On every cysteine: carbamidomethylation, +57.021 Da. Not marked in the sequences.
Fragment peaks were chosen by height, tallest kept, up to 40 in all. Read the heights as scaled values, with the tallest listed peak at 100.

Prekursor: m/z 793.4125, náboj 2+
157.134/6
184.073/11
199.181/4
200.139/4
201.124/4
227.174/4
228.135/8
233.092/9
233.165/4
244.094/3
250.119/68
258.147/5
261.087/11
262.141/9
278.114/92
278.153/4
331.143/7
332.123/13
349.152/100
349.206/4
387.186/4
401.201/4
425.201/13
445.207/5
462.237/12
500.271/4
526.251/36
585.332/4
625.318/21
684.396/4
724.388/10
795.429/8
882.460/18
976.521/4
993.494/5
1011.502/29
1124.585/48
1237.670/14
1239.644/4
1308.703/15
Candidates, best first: {"NYAILESAVVTYDK": "very strong, 99%"}
PTMs: none | Monoisotopic mass: 1584.8035 Da | Share of listed intensity explained: 88% | Backbone bonds with an ion: 11 of 13 | Precursor neutral mass: 1584.810 Da | Residues the ladder does not order: N1-Y2, D13-K14
Peak assignments: y2 = 262.141, y3 = 425.201, y4 = 526.251, y5 = 625.318, y6 = 724.388, y7 = 795.429, y8 = 882.460, y9 = 1011.502, y10 = 1124.585, y11 = 1237.670, y12 = 1308.703, b2 = 278.114, b3 = 349.152, b4 = 462.237, y9-H2O = 993.494, b2-NH3 = 261.087, b3-H2O = 331.143, b3-NH3 = 332.123, b4-NH3 = 445.207, a2 = 250.119, internal IL-CO = 199.181, internal VT = 201.124, internal IL = 227.174, internal SAV = 258.147, internal ESAV = 387.186, internal LESA = 401.201

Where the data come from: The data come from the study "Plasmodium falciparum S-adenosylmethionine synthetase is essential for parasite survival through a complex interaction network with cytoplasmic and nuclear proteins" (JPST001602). Sample details: organism: Plasmodium falciparum; strain: NF54; extract: streptavidin pull-down of biotinylated proteins; method: nanoLC-MS/MS Orbitrap Exploris 480 DDA positive mode. Proteolytic enzyme: trypsin. Acquired with HCD fragmentation.